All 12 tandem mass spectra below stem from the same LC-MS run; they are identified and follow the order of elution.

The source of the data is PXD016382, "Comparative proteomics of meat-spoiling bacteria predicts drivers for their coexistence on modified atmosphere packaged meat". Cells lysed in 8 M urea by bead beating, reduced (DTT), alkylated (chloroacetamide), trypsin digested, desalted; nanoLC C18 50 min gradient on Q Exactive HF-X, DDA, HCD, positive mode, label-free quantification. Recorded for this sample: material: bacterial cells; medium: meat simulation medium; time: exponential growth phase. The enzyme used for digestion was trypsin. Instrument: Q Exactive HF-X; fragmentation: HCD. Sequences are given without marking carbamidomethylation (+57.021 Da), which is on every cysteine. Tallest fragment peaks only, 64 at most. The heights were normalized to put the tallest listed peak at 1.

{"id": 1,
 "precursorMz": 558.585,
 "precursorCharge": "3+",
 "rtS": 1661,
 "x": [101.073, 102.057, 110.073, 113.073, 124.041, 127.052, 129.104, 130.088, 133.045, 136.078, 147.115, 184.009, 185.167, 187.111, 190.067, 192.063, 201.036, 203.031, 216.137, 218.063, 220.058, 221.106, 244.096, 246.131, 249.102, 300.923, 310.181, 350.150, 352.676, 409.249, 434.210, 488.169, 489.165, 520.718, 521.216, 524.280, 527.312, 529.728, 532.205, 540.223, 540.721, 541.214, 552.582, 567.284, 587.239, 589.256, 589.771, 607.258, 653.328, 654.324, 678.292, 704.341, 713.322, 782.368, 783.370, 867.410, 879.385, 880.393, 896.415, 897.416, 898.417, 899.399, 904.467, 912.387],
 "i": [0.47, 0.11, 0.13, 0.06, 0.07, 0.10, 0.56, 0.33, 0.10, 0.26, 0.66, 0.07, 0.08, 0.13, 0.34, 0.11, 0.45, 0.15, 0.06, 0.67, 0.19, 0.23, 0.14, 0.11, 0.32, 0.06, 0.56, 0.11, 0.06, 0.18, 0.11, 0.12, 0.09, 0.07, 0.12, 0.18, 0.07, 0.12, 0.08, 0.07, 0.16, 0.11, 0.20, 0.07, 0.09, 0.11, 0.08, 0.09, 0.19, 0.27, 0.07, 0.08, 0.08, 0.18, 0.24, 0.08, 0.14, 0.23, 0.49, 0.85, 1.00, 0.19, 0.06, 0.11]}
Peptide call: [-17.0265]-QHTEQAEYHQYEK
ID confidence: near certain
Other contenders: none
Residues whose order the peaks leave open: Q1-H2, E4-Q5, Q10-E12
Peak labels:
* 101.073 = imm(Q)
* 102.057 = imm(E)
* 110.073 = imm(H)
* 129.104 = y1-18
* 130.088 = y1-17
* 136.078 = imm(Y)
* 147.115 = y1
* 221.106 = a2
* 249.102 = b2
* 350.150 = b3
* 352.676 = y5^2+
* 434.210 = y6^2+
* 552.582 = parent-18^3+
* 567.284 = y4
* 589.771 = y9-17^2+
* 607.258 = b5
* 678.292 = b6
* 704.341 = y5
* 713.322 = y11^2+
* 867.410 = y6
Likely interfering peptide: GCNEEDVYK [z=2] - b2 218.063, y2 310.181, y3 409.249, y4 524.280, y6 782.368, y7 896.415

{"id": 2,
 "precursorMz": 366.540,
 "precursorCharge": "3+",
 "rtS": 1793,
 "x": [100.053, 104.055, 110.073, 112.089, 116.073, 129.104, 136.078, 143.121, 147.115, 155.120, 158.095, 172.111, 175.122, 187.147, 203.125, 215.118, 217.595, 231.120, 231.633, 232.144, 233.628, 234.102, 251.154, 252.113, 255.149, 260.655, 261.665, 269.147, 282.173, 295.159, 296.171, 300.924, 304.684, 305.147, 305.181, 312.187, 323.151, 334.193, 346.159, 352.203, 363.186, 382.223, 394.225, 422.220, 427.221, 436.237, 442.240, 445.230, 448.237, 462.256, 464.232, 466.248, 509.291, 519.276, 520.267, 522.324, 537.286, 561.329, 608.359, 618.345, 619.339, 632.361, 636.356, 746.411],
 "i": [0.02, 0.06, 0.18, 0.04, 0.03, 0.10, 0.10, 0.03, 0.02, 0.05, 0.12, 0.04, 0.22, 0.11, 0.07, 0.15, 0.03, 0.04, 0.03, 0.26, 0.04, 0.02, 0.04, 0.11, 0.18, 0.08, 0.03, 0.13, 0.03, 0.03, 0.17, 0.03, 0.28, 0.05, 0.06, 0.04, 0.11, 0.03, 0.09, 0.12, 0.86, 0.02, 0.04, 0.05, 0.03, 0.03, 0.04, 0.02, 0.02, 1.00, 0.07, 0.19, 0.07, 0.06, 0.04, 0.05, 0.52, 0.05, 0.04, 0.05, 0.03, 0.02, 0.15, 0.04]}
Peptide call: TIHNAVVMGR
ID confidence: near certain
Other contenders: none
Residues whose order the peaks leave open: T1-I2
Peak labels:
* 104.055 = imm(M)
* 110.073 = imm(H)
* 112.089 = imm(R-17)
* 158.095 = y1-17
* 175.122 = y1
* 187.147 = a2
* 203.125 = internal VM-28
* 215.118 = y2-17
* 231.120 = internal VM
* 231.633 = y4^2+
* 232.144 = y2
* 233.628 = b4^2+
* 251.154 = internal IH
* 252.113 = internal HN
* 269.147 = b5^2+
* 295.159 = y8^3+
* 323.151 = internal HNA
* 334.193 = b3-18
* 346.159 = y3-17
* 352.203 = b3
* 363.186 = y3
* 422.220 = internal HNAV
* 436.237 = internal IHNA
* 442.240 = y8^2+
* 445.230 = y4-17
* 448.237 = b4-18
* 462.256 = y4
* 466.248 = b4
* 509.291 = a5
* 519.276 = b5-18
* 537.286 = b5
* 561.329 = y5
* 608.359 = a6
* 618.345 = b6-18
* 632.361 = y6
* 636.356 = b6
* 746.411 = y7

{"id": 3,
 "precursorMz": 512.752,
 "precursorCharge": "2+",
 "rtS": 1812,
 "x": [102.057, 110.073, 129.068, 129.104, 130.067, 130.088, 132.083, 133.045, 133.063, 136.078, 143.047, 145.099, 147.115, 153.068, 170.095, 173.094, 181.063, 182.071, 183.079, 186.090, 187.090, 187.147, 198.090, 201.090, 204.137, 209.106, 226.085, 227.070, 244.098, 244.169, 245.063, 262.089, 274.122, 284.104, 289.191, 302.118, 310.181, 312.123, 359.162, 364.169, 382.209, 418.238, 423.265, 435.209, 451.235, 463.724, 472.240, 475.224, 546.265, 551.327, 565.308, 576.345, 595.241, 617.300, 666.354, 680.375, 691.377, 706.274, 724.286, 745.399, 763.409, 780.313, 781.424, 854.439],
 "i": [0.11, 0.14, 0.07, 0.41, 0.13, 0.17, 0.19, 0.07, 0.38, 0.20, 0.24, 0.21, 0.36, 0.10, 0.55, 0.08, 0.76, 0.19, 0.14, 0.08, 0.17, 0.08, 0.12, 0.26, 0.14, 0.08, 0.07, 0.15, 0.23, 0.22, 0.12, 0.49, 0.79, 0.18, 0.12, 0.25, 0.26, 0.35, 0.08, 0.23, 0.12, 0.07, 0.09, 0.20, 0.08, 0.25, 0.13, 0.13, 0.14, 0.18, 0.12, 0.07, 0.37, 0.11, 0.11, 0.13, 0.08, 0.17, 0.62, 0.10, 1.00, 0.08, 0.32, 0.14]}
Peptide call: NM[+15.9949]PTFEAAK
ID confidence: near certain
Other contenders: none
Residues whose order the peaks leave open: N1-M2
Peak labels:
* 102.057 = imm(E)
* 129.104 = y1-18
* 130.088 = y1-17
* 147.115 = y1
* 198.090 = b2-64
* 245.063 = b2-17
* 262.089 = b2
* 289.191 = y3
* 382.209 = y7^2+
* 418.238 = y4
* 475.224 = internal PTFE
* 546.265 = internal PTFEA
* 565.308 = y5
* 617.300 = internal PTFEAA
* 666.354 = y6
* 745.399 = y7-18
* 763.409 = y7
Likely interfering peptide: DWECACGK [z=2] - y2 204.137, b2 302.118, y3 364.169, y4 435.209, y5 595.241, y6 724.286

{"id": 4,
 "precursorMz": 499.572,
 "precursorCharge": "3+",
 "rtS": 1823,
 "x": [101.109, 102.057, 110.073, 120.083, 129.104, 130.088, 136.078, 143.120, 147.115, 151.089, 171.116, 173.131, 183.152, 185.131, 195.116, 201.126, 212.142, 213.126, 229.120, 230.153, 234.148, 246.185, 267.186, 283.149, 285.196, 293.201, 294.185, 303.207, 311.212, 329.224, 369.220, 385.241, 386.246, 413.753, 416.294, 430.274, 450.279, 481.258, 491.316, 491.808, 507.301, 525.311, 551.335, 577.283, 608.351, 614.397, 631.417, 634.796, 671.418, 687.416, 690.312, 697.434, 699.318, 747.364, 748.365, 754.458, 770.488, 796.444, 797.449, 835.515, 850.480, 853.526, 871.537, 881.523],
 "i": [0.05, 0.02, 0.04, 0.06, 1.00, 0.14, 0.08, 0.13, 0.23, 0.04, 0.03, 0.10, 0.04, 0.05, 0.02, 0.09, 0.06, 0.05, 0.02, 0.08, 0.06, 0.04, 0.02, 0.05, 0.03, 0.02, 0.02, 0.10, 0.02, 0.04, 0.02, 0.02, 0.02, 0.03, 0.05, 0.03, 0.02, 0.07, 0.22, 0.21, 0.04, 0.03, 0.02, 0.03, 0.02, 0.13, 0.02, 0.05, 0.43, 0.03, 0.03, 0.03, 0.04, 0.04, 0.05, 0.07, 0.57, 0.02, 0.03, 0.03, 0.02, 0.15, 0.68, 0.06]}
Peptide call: VEDSSMEKEVESK
ID confidence: very likely
Other contenders: none
Residues whose order the peaks leave open: S4-E11
Peak labels:
* 101.109 = imm(K)
* 102.057 = imm(E)
* 129.104 = y1-18
* 130.088 = y1-17
* 147.115 = y1
* 201.126 = a2
* 229.120 = b2
* 234.148 = y2
* 577.283 = y10^2+
* 634.796 = y11^2+
* 690.312 = y12-18^2+
* 699.318 = y12^2+

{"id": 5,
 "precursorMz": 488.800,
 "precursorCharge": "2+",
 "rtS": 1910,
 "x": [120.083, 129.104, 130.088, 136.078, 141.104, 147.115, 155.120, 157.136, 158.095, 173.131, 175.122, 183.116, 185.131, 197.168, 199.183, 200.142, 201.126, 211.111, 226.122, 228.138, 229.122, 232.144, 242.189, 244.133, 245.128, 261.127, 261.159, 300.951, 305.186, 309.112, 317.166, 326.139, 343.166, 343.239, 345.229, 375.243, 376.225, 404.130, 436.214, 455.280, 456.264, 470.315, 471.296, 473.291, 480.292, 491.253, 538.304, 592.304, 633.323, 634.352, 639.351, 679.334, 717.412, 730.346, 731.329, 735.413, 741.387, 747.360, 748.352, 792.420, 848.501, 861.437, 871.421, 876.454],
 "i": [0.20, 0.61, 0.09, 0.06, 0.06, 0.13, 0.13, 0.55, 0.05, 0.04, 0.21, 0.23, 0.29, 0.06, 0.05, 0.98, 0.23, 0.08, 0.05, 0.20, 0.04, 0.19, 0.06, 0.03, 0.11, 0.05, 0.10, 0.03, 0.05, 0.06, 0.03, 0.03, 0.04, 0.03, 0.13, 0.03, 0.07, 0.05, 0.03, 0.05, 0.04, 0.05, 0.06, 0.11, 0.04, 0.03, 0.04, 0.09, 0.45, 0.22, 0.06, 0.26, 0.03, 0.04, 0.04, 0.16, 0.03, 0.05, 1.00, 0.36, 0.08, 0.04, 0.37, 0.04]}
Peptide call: KLTPYLNK
ID confidence: very likely
Other contenders: none
Residues whose order the peaks leave open: P4-L6
Peak labels:
* 129.104 = y1-18
* 130.088 = y1-17
* 136.078 = imm(Y)
* 147.115 = y1
* 242.189 = b2
* 244.133 = y2-17
* 261.159 = y2
* 343.239 = b3
* 480.292 = parent-17^2+
* 735.413 = y6
* 848.501 = y7

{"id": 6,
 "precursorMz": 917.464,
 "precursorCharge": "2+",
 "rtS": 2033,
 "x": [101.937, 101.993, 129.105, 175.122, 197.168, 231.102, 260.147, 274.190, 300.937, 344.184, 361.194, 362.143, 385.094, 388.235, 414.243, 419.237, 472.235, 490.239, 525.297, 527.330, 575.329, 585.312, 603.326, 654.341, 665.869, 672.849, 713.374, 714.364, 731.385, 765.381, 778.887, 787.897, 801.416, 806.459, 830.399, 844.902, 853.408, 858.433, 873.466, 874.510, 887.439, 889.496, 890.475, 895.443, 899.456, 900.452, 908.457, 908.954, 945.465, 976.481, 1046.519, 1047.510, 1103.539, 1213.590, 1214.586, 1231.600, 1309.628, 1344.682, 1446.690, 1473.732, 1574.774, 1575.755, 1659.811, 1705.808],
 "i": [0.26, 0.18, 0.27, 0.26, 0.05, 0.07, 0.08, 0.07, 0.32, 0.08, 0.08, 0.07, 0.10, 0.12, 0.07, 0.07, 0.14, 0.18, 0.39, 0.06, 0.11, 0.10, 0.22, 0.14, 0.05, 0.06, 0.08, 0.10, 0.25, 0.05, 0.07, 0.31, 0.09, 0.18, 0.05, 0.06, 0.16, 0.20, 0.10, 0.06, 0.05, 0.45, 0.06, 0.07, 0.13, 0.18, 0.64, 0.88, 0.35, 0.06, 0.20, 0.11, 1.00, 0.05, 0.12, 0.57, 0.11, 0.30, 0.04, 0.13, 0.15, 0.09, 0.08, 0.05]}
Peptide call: KMTELQGTSGFEHNVR
ID confidence: near certain
Other contenders: none
Residues whose order the peaks leave open: none
Peak labels:
* 175.122 = y1
* 231.102 = internal TE
* 260.147 = b2
* 274.190 = y2
* 344.184 = internal TEL
* 361.194 = b3
* 362.143 = internal MTE
* 388.235 = y3
* 472.235 = b4-18
* 490.239 = b4
* 525.297 = y4
* 575.329 = a5
* 585.312 = b5-18
* 603.326 = b5
* 654.341 = y5
* 672.849 = y12^2+
* 713.374 = b6-18
* 714.364 = b6-17
* 731.385 = b6
* 778.887 = y14-18^2+
* 787.897 = y14^2+
* 801.416 = y6
* 830.399 = b15^2+
* 844.902 = y15-17^2+
* 853.408 = y15^2+
* 858.433 = y7
* 908.457 = parent-18^2+
* 908.954 = parent-17^2+
* 945.465 = y8
* 976.481 = b9
* 1046.519 = y9
* 1103.539 = y10
* 1213.590 = y11-18
* 1214.586 = y11-17
* 1231.600 = y11
* 1309.628 = b12
* 1344.682 = y12
* 1446.690 = b13
* 1473.732 = y13
* 1574.774 = y14
* 1659.811 = b15
* 1705.808 = y15

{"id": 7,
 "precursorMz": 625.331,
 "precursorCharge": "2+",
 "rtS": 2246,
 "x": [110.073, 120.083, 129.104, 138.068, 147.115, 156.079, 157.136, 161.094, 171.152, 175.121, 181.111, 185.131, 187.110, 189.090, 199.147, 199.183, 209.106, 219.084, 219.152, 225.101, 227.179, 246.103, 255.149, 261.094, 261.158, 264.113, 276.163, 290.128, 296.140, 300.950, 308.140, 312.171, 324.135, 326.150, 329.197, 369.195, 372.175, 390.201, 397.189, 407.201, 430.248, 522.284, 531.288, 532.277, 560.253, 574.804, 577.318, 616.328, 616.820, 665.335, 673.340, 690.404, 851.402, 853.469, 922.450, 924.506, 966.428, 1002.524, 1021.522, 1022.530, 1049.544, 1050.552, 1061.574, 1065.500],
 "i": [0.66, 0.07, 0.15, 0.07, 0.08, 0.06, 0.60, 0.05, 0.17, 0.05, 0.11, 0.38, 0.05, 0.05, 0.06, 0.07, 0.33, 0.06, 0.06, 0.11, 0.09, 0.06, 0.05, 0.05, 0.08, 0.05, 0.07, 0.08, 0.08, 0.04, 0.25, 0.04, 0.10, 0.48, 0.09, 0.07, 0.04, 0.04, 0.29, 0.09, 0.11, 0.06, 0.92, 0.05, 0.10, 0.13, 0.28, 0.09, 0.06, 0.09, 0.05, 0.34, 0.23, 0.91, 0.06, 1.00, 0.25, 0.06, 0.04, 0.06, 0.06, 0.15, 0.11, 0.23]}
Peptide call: TSHAYLFTGPR
ID confidence: near certain
Other contenders: none
Residues whose order the peaks leave open: G9-P10
Peak labels:
* 110.073 = imm(H)
* 120.083 = imm(F)
* 161.094 = a2
* 175.121 = y1
* 181.111 = internal HA-28
* 189.090 = b2
* 209.106 = internal HA
* 225.101 = internal SH
* 255.149 = y2-17
* 296.140 = internal SHA
* 308.140 = b3-18
* 312.171 = y3-17
* 326.150 = b3
* 329.197 = y3
* 369.195 = a4
* 372.175 = internal HAY
* 397.189 = b4
* 430.248 = y4
* 522.284 = y9-18^2+
* 531.288 = y9^2+
* 560.253 = b5
* 574.804 = y10^2+
* 577.318 = y5
* 616.328 = parent-18^2+
* 616.820 = parent-17^2+
* 673.340 = b6
* 690.404 = y6
* 853.469 = y7
* 924.506 = y8
* 1061.574 = y9
Likely interfering peptide: AIVDGEFQENK [z=2] - y1 147.115, b2 185.131, y2 261.158, y3 390.201, y5 665.335, y7 851.402, y8 966.428, y9 1065.500

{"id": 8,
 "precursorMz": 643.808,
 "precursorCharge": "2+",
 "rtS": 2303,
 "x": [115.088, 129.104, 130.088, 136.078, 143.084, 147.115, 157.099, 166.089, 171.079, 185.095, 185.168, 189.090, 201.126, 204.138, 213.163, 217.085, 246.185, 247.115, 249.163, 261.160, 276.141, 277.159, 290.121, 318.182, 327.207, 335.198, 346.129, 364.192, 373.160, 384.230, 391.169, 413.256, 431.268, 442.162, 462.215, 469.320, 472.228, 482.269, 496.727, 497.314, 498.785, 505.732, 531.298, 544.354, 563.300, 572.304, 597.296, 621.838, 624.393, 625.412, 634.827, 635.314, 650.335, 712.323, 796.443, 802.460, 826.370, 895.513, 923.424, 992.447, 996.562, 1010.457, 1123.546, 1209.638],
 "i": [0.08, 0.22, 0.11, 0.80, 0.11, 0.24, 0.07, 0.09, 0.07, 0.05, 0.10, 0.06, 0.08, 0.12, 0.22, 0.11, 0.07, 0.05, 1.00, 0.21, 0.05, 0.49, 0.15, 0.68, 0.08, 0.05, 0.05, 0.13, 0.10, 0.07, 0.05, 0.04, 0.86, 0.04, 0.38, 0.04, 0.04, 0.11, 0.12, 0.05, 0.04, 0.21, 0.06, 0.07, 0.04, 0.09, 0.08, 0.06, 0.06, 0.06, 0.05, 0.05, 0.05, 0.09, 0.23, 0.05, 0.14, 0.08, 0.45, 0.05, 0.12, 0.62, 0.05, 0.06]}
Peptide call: YLSPNDDFSTK
ID confidence: near certain
Other contenders: none
Residues whose order the peaks leave open: S9-T10
Peak labels:
* 129.104 = y1-18
* 130.088 = y1-17
* 136.078 = imm(Y)
* 147.115 = y1
* 157.099 = internal SP-28
* 171.079 = internal ST-18
* 185.095 = internal SP
* 189.090 = internal ST
* 201.126 = internal LS
* 249.163 = a2
* 277.159 = b2
* 335.198 = y3
* 364.192 = b3
* 442.162 = internal PNDD
* 462.215 = y8^2+
* 482.269 = y4
* 496.727 = y9-18^2+
* 505.732 = y9^2+
* 597.296 = y5
* 712.323 = y6
* 826.370 = y7
* 923.424 = y8
* 992.447 = y9-18
* 1010.457 = y9
* 1123.546 = y10

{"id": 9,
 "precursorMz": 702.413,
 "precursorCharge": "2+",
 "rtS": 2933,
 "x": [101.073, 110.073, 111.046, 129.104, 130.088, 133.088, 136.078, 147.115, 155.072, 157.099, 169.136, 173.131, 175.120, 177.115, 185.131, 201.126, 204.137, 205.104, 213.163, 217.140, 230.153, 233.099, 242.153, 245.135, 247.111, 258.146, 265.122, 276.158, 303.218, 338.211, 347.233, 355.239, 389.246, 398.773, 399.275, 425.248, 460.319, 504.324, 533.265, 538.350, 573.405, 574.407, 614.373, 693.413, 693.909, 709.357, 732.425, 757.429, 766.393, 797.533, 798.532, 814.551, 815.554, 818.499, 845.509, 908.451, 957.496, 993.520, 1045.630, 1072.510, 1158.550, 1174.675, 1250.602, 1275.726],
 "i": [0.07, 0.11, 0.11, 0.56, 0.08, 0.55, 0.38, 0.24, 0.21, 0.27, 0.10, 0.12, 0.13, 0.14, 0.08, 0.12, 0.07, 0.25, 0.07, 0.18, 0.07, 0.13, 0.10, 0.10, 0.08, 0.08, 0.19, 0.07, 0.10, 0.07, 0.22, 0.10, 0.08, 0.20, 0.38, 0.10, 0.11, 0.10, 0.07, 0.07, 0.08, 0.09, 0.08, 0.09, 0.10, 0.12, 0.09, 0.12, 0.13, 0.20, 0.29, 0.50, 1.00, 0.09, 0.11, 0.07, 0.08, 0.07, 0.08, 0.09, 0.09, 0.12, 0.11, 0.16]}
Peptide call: KTESLLTLELEK
ID confidence: very likely
Other contenders: none
Residues whose order the peaks leave open: S4-L5, T7-E9
Peak labels:
* 129.104 = y1-18
* 130.088 = y1-17
* 147.115 = y1
* 230.153 = b2
* 258.146 = y2-18
* 276.158 = y2
* 389.246 = y3
* 693.413 = parent-18^2+
* 693.909 = parent-18^2+ isotope
* 732.425 = y6
* 845.509 = y7
* 1045.630 = y9
* 1174.675 = y10
* 1275.726 = y11

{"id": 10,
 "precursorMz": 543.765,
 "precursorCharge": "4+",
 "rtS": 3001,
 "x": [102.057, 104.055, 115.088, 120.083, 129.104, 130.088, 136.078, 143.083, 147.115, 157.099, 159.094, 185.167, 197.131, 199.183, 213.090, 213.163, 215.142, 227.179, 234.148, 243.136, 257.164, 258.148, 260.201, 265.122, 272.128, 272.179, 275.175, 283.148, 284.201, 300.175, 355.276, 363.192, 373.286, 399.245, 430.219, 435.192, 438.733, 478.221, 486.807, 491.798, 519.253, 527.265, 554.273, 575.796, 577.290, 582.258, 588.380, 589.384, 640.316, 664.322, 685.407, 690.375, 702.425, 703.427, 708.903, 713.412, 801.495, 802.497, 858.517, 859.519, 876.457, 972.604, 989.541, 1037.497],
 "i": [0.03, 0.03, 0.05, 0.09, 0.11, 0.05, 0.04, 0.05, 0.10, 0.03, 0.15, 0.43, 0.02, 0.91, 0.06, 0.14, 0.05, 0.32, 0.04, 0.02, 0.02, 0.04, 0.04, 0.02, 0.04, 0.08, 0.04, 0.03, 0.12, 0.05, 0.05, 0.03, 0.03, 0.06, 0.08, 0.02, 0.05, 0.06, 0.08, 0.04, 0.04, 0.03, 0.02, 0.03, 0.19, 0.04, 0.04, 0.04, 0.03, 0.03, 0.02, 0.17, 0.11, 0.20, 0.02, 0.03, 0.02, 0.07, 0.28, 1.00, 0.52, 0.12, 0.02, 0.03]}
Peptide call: AAEYFPDVEIMELHHDQK
ID confidence: very likely
Other contenders: none
Residues whose order the peaks leave open: P6-V8, M11-L13, H15-D16
Peak labels:
* 102.057 = imm(E)
* 104.055 = imm(M)
* 115.088 = a2
* 120.083 = imm(F)
* 129.104 = y1-18
* 130.088 = y1-17
* 136.078 = imm(Y)
* 143.083 = b2
* 147.115 = y1
* 257.164 = y2-18
* 258.148 = y2-17
* 272.128 = b3
* 275.175 = y2
* 435.192 = b4
* 519.253 = y8^2+
* 527.265 = y4
* 575.796 = y9^2+
* 582.258 = b5
* 640.316 = y10^2+
* 664.322 = y5
* 1037.497 = y8
Likely interfering peptide: LLGVNSQLLK [z=2] - b2 227.179, y2 260.201, b3 284.201, y3 373.286, y5 588.380, y6 702.425, y7 801.495, y8 858.517

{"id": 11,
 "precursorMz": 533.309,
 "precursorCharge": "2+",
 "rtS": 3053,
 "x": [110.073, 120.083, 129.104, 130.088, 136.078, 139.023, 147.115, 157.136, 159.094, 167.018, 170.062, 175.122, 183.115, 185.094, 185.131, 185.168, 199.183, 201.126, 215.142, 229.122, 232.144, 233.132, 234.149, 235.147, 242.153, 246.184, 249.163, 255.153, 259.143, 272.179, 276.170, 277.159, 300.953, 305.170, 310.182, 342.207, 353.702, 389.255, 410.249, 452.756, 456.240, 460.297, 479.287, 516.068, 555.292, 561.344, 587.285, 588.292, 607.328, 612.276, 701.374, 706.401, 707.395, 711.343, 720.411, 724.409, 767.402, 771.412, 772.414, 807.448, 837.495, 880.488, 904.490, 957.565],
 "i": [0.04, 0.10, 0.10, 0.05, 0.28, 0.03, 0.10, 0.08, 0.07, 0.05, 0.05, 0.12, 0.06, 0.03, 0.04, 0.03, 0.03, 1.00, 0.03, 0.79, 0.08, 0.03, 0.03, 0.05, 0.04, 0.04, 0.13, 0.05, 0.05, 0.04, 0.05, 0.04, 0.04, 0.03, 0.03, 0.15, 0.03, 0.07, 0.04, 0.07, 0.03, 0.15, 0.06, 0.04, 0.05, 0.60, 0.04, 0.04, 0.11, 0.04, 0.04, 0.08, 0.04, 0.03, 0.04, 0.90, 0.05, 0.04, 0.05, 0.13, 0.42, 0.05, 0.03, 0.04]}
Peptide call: DLLYTAITR
ID confidence: near certain
Other contenders: none
Residues whose order the peaks leave open: D1-L2
Peak labels:
* 136.078 = imm(Y)
* 157.136 = internal AI-28
* 175.122 = y1
* 185.131 = internal AI
* 201.126 = a2
* 215.142 = internal IT
* 229.122 = b2
* 249.163 = internal LY-28
* 259.143 = y2-17
* 276.170 = y2
* 277.159 = internal LY
* 342.207 = b3
* 353.702 = y6-18^2+
* 389.255 = y3
* 410.249 = y7-18^2+
* 460.297 = y4
* 561.344 = y5
* 706.401 = y6-18
* 724.409 = y6
* 837.495 = y7

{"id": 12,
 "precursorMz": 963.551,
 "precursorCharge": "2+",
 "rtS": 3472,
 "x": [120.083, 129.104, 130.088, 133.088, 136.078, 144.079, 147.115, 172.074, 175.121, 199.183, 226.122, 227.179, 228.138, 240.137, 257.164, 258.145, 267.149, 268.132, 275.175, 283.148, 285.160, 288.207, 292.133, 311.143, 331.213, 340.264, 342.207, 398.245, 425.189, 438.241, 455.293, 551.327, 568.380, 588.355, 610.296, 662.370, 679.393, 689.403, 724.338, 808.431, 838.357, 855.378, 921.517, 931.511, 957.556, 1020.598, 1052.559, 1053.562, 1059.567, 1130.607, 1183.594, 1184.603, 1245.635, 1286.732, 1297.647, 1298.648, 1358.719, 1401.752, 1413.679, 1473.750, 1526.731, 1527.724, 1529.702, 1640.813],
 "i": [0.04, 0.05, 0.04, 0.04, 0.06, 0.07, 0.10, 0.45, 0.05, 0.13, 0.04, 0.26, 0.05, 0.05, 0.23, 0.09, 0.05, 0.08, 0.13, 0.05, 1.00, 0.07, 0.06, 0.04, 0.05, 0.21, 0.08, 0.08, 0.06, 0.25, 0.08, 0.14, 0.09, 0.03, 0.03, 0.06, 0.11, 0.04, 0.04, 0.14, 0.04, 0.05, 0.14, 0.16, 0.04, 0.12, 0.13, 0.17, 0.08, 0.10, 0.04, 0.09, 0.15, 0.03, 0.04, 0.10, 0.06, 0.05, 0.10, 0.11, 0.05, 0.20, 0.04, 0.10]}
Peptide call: ILLIDIDAQGNATSGLGVR
ID confidence: near certain
Other contenders: none
Residues whose order the peaks leave open: G10-A12, S14-L16, G17-V18
Peak labels:
* 175.121 = y1
* 199.183 = a2
* 227.179 = b2
* 228.138 = internal GLG
* 257.164 = y2-17
* 331.213 = y3
* 340.264 = b3
* 342.207 = internal LID
* 455.293 = internal LLID
* 568.380 = b5
* 588.355 = y6
* 689.403 = y7
* 931.511 = y10
* 1059.567 = y11
* 1130.607 = y12
* 1245.635 = y13
* 1358.719 = y14
* 1473.750 = y15
Likely interfering peptide: NGLLNDNMMLEQLYQK [z=2] - y1 147.115, b2 172.074, y2 275.175, b3 285.160, b4 398.245, y3 438.241, y4 551.327, y6 808.431, y7 921.517, y8 1052.559, y9 1183.594, y10 1297.647